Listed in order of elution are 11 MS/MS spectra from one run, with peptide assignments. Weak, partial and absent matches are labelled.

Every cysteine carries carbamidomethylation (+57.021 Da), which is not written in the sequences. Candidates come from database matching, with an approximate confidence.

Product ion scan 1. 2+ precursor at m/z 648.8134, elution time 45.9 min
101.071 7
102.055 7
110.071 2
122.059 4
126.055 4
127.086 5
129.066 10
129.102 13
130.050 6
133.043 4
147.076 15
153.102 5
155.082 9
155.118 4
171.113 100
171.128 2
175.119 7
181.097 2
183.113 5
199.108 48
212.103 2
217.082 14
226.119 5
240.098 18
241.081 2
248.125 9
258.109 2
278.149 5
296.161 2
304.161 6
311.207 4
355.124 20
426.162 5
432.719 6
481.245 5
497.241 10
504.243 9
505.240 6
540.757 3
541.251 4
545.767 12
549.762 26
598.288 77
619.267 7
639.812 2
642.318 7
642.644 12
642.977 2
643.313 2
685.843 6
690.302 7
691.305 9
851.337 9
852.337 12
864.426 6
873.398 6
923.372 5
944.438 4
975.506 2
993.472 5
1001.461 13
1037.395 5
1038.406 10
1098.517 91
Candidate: TPPGAGRPEAQES 99%
Precursor error: +1.3 ppm | Protein: Vinculin (NEMVEDRAFT_v1g245872, A7SKI3) | Taxon: Nematostella vectensis
Fragment ions: 101.071 is immonium Q | 102.055 is immonium E | 127.086 is int(PG-CO) | 129.066 is int(GA) | 155.082 is int(PG) | 171.113 is a2 | 181.097 is b2-H2O | 199.108 is b2 | 217.082 is y2-H2O | 226.119 is int(PGA) | 240.098 is int(QE-H2O) | 258.109 is int(QE) | 278.149 is b3-H2O | 296.161 is b3 | 481.245 is b6 | 540.757 is y11-H2O++ | 541.251 is y11-NH3++ | 549.762 is y11++ | 598.288 is y12++ | 639.812 is precursor-H2O++ | 873.398 is y8 | 944.438 is y9 | 1001.461 is y10 | 1098.517 is y11

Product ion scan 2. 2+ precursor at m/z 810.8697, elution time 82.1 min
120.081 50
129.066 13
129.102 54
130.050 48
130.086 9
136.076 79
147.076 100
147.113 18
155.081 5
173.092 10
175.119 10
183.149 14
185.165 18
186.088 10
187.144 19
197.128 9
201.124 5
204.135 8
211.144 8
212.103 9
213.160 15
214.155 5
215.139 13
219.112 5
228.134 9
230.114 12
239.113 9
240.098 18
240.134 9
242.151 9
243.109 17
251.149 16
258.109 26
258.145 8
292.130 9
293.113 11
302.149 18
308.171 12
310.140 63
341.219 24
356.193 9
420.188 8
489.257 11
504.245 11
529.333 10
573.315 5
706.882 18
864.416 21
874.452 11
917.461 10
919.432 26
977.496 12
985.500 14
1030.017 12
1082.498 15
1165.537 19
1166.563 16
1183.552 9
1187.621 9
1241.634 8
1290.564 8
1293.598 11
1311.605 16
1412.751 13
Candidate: ATFFVSHEYTQYQ 99%
Precursor error: -0.5 ppm | Protein: NodB homology domain-containing protein (NEMVEDRAFT_v1g140878, A7T0W4) | Taxon: Nematostella vectensis
Fragment ions: 120.081 is immonium F | 129.066 is y1-H2O | 130.050 is y1-NH3 | 136.076 is immonium Y | 147.076 is y1 | 155.081 is b2-H2O | 173.092 is b2 | 212.103 is int(TQ-H2O) | 230.114 is int(TQ) | 292.130 is y2-H2O | 293.113 is y2-NH3 | 302.149 is b3-H2O | 310.140 is y2 | 420.188 is y3-H2O | 919.432 is b8 | 1082.498 is b9 | 1165.537 is b10-H2O | 1183.552 is b10 | 1293.598 is b11-H2O | 1311.605 is b11

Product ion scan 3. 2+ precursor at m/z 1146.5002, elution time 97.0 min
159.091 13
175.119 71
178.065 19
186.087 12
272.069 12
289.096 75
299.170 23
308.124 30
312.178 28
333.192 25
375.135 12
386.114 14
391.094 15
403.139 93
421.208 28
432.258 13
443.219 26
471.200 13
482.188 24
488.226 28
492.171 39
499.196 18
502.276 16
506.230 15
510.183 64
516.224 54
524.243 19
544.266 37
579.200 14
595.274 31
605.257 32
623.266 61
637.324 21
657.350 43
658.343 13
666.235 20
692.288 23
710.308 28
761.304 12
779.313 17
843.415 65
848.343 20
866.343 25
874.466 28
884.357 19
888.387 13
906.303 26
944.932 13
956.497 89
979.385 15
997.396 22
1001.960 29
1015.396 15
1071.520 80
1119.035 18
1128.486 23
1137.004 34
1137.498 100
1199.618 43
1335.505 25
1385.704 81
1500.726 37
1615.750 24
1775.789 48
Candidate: CQNICDDWKDLGELTMHR isolated at M+1 99%
Fragment ions: 159.091 is immonium W | 175.119 is y1 | 272.069 is b2-NH3 | 289.096 is b2 | 312.178 is y2 | 386.114 is b3-NH3 | 391.094 is int(CDD) | 403.139 is b3 | 443.219 is y3 | 488.226 is a4 | 499.196 is b4-NH3 | 516.224 is b4 | 544.266 is y4 | 657.350 is y5 | 843.415 is y7 | 906.303 is b7 | 944.932 is y15++ | 956.497 is y8 | 1001.960 is y16++ | 1071.520 is y9 | 1137.004 is precursor-H2O++ | 1137.498 is precursor-NH3++ | 1199.618 is y10 | 1335.505 is b10 | 1385.704 is y11 | 1500.726 is y12 | 1615.750 is y13 | 1775.789 is y14

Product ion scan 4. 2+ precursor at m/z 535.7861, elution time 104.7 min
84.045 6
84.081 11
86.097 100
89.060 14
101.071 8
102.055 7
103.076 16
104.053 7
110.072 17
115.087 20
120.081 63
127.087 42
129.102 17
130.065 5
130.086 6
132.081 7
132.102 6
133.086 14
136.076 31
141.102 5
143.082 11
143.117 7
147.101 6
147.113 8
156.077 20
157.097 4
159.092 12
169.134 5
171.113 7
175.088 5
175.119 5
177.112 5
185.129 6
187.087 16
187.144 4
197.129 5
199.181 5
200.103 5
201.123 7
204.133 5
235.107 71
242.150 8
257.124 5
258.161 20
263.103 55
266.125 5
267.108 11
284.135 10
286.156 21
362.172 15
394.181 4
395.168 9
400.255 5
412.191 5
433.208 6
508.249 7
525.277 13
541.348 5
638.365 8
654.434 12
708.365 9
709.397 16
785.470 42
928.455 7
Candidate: DFVALLQQH 99%
Precursor error: +1.9 ppm | Protein: Uncharacterized protein (NEMVEDRAFT_v1g241481, A7RY46) | Taxon: Nematostella vectensis
Fragment ions: 84.045 is immonium Q-NH3 | 86.097 is immonium L/I | 101.071 is immonium Q | 110.072 is immonium H | 120.081 is immonium F | 143.117 is int(VA-CO) | 156.077 is y1 | 171.113 is int(VA) | 185.129 is int(AL) | 235.107 is a2 | 242.150 is int(LQ) | 257.124 is int(QQ) | 263.103 is b2 | 266.125 is y2-H2O | 267.108 is y2-NH3 | 284.135 is y2 | 362.172 is b3 | 394.181 is y3-H2O | 395.168 is y3-NH3 | 412.191 is y3 | 433.208 is b4 | 508.249 is y4-NH3 | 525.277 is y4 | 638.365 is y5 | 709.397 is y6

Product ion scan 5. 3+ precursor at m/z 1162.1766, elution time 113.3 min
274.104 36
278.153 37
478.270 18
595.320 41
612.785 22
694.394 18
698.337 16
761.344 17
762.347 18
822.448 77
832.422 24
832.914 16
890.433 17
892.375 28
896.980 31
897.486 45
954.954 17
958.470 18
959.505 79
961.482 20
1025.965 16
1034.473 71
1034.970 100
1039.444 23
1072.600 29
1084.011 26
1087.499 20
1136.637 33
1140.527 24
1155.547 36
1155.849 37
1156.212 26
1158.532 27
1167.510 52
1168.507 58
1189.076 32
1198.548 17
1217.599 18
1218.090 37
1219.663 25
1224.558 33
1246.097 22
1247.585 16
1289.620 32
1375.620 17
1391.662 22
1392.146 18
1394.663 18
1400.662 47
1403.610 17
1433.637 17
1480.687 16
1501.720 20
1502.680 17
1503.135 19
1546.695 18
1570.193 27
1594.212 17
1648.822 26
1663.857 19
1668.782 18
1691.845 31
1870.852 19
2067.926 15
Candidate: SDAAGGCN(deam)GDSGGPLVCEDNGSWFLHGAVSYGLR isolated at M+1 60%; or SDAAGGCNGDSGGPLVCEDNGSWFLHGAVSYGLR isolated at M+2 25%
The 1 Da shift has two readings: isotope or deamidation.
Protein: Peptidase S1 domain-containing protein (NEMVEDRAFT_v1g25219, A7RW61) | Taxon: Nematostella vectensis
Fragment ions (best match): 274.104 is b3 | 595.320 is y5 | 694.394 is y6 | 822.448 is y8 | 832.422 is y15++ | 959.505 is y9 | 1025.965 is y18-NH3++ | 1034.473 is y18++ | 1034.970 is y18++ isotope | 1072.600 is y10 | 1084.011 is y19++ | 1155.849 is precursor-H2O+++ | 1189.076 is y21++ | 1217.599 is y22++ | 1218.090 is y22++ isotope | 1219.663 is y11 | 1246.097 is y23++ | 1289.620 is y24++ | 1375.620 is y26++ | 1570.193 is y30++ | 1663.857 is y15 | 2067.926 is y18

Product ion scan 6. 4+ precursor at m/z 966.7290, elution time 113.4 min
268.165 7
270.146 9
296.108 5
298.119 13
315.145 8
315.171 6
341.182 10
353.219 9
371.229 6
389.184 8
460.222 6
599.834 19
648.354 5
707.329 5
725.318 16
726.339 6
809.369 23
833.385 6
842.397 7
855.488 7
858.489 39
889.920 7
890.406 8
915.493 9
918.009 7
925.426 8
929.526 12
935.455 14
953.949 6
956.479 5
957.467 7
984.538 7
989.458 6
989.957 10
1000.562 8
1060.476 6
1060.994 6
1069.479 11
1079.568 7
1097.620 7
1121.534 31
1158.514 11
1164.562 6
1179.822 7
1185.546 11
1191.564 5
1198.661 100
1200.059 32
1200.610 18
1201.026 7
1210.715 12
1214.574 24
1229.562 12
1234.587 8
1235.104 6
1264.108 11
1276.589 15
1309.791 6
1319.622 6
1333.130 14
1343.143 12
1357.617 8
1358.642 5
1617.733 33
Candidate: HGIDSSQPLPYSHMDIAGSSGPYPGIPTAAPIVAMATR isolated at M+1 90%
Protein: Cytosol aminopeptidase domain-containing protein (NEMVEDRAFT_v1g189660, A7SGM8) | Taxon: Nematostella vectensis
Fragment ions: 268.165 is int(PGI) | 270.146 is int(PTA) | 341.182 is int(PTAA) | 353.219 is int(AAPI) | 599.834 is y12++ | 648.354 is y6 | 725.318 is b7 | 833.385 is b15++ | 858.489 is y8 | 889.920 is b16++ | 925.426 is b17++ | 929.526 is y9 | 935.455 is b9 | 953.949 is b18++ | 1000.562 is y10 | 1060.476 is b21-H2O++ | 1069.479 is b21++ | 1198.661 is y12 | 1276.589 is b25++ | 1333.130 is b26++

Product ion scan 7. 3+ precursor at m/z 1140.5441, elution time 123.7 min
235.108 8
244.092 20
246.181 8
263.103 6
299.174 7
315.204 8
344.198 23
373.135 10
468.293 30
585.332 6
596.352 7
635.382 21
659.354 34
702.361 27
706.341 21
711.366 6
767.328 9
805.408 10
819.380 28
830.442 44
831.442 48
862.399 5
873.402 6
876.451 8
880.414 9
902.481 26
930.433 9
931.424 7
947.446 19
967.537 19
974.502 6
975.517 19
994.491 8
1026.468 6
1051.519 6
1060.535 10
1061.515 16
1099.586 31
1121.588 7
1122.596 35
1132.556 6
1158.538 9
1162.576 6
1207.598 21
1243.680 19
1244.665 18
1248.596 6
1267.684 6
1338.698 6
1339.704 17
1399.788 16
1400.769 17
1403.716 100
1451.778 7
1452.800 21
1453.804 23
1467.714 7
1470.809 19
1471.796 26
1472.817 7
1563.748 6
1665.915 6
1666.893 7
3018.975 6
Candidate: YAVDTGVVAVDTDSSSYGEVPVFIQCPCGVVK isolated at M+1 90%
Protein: trans-L-3-hydroxyproline dehydratase (NEMVEDRAFT_v1g230391, A7SKB9) | Taxon: Nematostella vectensis
Fragment ions: 235.108 is b2 | 246.181 is y2 | 344.198 is int(PVF) | 659.354 is y6 | 702.361 is y12++ | 706.341 is b7 | 805.408 is b8 | 819.380 is y7 | 876.451 is b9 | 947.446 is y8 | 975.517 is b10 | 1060.535 is y9 | 1207.598 is y10 | 1403.716 is y12

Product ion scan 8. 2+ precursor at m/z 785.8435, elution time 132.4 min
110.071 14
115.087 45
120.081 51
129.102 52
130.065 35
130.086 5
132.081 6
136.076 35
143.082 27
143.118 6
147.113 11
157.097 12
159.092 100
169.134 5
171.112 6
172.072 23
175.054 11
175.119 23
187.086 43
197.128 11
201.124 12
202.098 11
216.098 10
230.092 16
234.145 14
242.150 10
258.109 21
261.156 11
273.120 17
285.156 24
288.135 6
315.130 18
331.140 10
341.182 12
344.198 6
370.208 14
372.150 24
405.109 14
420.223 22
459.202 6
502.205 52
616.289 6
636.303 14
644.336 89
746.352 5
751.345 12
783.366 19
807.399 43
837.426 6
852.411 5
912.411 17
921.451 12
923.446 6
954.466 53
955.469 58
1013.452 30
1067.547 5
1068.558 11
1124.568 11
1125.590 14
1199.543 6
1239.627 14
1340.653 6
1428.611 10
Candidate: (carb)-VDGGWTEFSEWSK 90%
Precursor error: -0.7 ppm | Protein: Uncharacterized protein (NEMVEDRAFT_v1g121670, A7SKJ0) | Taxon: Nematostella vectensis
Fragment ions: 115.087 is a1 | 120.081 is immonium F | 129.102 is y1-H2O | 130.086 is y1-NH3 | 143.082 is b1 | 147.113 is y1 | 159.092 is immonium W | 234.145 is y2 | 258.109 is b2 | 315.130 is b3 | 372.150 is b4 | 420.223 is y3 | 636.303 is y5 | 783.366 is y6 | 912.411 is y7 | 1013.452 is y8 | 1199.543 is y9 | 1428.611 is y12

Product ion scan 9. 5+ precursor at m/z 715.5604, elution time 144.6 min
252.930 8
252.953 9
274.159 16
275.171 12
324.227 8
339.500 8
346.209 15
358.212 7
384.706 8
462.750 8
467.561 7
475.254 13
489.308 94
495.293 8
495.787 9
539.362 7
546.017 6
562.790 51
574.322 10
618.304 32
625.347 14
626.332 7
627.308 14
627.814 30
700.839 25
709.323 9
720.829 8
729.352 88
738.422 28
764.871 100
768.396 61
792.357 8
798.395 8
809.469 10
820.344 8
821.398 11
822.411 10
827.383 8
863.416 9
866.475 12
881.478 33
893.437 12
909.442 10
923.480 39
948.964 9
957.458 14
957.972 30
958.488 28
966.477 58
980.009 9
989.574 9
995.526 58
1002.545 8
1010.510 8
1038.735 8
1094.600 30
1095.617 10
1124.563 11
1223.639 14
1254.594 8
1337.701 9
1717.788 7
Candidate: NLLHFIADAVENKYSSEIAGFENELGHVEAAGK isolated at M+1 99%
Protein: Uncharacterized protein (NEMVEDRAFT_v1g171940, A7SLQ1) | Taxon: Nematostella vectensis
Fragment ions: 275.171 is y3 | 346.209 is y4 | 384.706 is y8++ | 462.750 is b8++ | 467.561 is y13+++ | 475.254 is y5 | 562.790 is y11++ | 574.322 is y6 | 618.304 is y12-H2O++ | 625.347 is b5 | 627.308 is y12++ | 627.814 is y12++ isotope | 700.839 is y13++ | 720.829 is y14-NH3++ | 729.352 is y14++ | 738.422 is b6 | 764.871 is y15++ | 768.396 is y8 | 809.469 is b7 | 881.478 is y9 | 893.437 is b16-NH3++ | 957.458 is b17-H2O++ | 957.972 is b17-NH3++ | 966.477 is b17++ | 995.526 is b9 | 1010.510 is y10 | 1094.600 is b10 | 1124.563 is y11 | 1223.639 is b11 | 1337.701 is b12

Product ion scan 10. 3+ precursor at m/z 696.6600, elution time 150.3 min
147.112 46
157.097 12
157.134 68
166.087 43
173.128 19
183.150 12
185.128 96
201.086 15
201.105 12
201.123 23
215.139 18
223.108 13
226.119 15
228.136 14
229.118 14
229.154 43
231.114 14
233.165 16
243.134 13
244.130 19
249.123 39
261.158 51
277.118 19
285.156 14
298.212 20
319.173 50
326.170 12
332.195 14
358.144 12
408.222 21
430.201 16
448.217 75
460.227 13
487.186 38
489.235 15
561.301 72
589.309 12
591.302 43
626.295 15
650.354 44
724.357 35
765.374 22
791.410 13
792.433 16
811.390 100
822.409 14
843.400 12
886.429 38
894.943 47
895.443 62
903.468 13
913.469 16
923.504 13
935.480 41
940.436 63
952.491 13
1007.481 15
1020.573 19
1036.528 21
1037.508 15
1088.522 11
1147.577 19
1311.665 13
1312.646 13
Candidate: EFPMEELTGIESYLESGR isolated at M+1 90%
Protein: CLIC N-terminal domain-containing protein (NEMVEDRAFT_v1g242968, A7S5C0) | Taxon: Nematostella vectensis
Fragment ions: 249.123 is a2 | 277.118 is b2 | 319.173 is y3 | 358.144 is int(PME) | 430.201 is y4-H2O | 448.217 is y4 | 487.186 is int(PMEE) | 561.301 is y5 | 724.357 is y6 | 811.390 is y7 | 940.436 is y8

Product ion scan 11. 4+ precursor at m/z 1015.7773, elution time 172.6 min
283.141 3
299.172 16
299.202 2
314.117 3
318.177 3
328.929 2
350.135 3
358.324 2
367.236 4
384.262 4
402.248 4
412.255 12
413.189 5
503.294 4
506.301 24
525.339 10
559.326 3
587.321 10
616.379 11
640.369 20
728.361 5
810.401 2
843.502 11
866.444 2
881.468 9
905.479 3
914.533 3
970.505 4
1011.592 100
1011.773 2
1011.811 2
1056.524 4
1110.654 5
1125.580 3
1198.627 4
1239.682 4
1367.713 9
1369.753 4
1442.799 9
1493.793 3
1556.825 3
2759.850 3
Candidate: IANLLDPGSPFLELSQLAGYELYGEEEVPAGGIITGIGR isolated at M+1 55%; or IANLLDPGSPFLELSQ(deam)LAGYELYGEEEVPAGGIITGIGR 35%
The 1 Da shift has two readings: isotope or deamidation.
Protein: methylcrotonoyl-CoA carboxylase (NEMVEDRAFT_v1g204823, A7S0B5) | Taxon: Nematostella vectensis
Fragment ions (best match): 283.141 is int(PAGG) | 299.172 is b3 | 350.135 is int(GYE) | 384.262 is a4 | 402.248 is y4 | 412.255 is b4 | 503.294 is y5 | 506.301 is y11++ | 525.339 is b5 | 616.379 is y6 | 640.369 is b6 | 843.502 is y9 | 881.468 is b9 | 914.533 is y10 | 1011.592 is y11 | 1110.654 is y12 | 1125.580 is b11 | 1239.682 is y13 | 1367.713 is b13

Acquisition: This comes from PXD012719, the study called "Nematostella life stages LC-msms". The material is from Nematostella vectensis. Digestion protease: trypsin. MS/MS on Q Exactive, fragmentation by HCD.